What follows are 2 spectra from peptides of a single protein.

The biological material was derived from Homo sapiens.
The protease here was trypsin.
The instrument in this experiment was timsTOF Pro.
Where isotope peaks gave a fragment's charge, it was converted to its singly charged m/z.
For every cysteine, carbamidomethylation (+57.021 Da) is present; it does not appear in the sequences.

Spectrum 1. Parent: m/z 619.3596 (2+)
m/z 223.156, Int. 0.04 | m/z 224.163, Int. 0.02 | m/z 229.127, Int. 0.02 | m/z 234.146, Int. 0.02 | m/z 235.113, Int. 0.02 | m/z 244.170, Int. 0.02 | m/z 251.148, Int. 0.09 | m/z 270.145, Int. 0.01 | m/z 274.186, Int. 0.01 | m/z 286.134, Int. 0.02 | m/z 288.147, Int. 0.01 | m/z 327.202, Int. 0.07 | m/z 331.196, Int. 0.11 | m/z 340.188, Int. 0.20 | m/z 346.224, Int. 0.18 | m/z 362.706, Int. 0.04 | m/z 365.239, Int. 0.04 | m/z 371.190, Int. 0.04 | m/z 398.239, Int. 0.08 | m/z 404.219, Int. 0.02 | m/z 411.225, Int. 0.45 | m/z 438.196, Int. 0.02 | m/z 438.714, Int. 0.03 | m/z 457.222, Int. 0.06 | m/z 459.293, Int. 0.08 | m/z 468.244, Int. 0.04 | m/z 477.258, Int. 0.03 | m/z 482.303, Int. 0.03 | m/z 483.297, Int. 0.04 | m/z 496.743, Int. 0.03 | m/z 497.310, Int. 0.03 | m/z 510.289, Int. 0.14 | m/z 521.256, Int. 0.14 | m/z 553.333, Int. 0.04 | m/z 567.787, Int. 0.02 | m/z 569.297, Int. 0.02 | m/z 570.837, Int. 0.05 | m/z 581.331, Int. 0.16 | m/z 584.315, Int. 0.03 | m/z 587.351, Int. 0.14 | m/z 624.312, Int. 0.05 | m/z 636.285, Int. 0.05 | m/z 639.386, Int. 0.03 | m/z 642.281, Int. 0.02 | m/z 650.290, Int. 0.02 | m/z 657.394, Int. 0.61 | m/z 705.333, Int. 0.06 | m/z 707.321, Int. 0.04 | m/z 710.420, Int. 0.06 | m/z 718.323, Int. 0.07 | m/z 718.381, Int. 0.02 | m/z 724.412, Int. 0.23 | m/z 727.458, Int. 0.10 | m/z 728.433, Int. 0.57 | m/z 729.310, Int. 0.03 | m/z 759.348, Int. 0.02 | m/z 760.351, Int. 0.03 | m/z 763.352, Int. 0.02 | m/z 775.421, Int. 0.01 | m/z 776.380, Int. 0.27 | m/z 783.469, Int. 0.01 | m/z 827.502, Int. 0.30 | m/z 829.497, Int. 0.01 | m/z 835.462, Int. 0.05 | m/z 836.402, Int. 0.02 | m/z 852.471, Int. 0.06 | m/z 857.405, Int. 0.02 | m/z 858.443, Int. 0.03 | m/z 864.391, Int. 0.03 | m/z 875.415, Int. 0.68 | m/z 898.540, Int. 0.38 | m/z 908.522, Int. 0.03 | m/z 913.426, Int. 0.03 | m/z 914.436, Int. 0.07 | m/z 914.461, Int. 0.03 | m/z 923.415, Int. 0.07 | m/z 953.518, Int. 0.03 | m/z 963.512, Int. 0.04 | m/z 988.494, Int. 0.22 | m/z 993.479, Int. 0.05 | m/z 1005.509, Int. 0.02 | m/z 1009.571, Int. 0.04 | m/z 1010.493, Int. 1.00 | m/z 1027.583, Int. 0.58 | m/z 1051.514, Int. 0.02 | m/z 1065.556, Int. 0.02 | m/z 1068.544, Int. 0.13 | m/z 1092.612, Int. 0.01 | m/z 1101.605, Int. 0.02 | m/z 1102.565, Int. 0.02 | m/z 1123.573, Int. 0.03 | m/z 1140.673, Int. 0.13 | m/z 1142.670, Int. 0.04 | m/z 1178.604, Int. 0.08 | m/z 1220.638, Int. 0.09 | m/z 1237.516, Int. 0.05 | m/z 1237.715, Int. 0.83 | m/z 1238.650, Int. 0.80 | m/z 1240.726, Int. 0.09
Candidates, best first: {"PLEAVAPTKPSK": "99%"}
Explained peaks: 234.146 y2 | 270.145 internal APT | 327.202 internal PTK | 331.196 y3 | 340.188 b3 | 398.239 internal APTK | 411.225 b4 | 459.293 y4 | 482.303 a5 | 510.289 b5 | 553.333 a6 | 570.837 y11++ | 581.331 b6 | 639.386 y6-H2O | 657.394 y6 | 710.420 y7-H2O | 728.433 y7 | 827.502 y8 | 898.540 y9 | 1009.571 y10-H2O | 1027.583 y10 | 1140.673 y11 | 1237.715 parent

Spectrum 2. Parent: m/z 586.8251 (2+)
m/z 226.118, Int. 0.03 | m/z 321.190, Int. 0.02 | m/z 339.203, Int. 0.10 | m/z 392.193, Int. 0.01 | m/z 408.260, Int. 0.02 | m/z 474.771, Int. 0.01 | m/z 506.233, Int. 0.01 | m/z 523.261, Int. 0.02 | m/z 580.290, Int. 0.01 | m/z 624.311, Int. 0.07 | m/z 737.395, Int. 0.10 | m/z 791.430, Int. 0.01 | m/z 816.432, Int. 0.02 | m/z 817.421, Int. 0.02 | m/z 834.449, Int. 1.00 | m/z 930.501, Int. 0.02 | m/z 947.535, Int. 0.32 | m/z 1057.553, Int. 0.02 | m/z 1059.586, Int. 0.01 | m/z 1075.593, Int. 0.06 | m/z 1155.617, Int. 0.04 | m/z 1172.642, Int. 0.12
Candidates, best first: {"PQLPITNFSR": "99%"}
Explained peaks: 226.118 b2 | 321.190 b3-H2O | 339.203 b3 | 392.193 y3-NH3 | 506.233 y4-NH3 | 523.261 y4 | 624.311 y5 | 737.395 y6 | 816.432 y7-H2O | 817.421 y7-NH3 | 834.449 y7 | 930.501 y8-NH3 | 947.535 y8 | 1075.593 y9 | 1172.642 parent

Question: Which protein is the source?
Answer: Filamin-A (FLNA, P21333).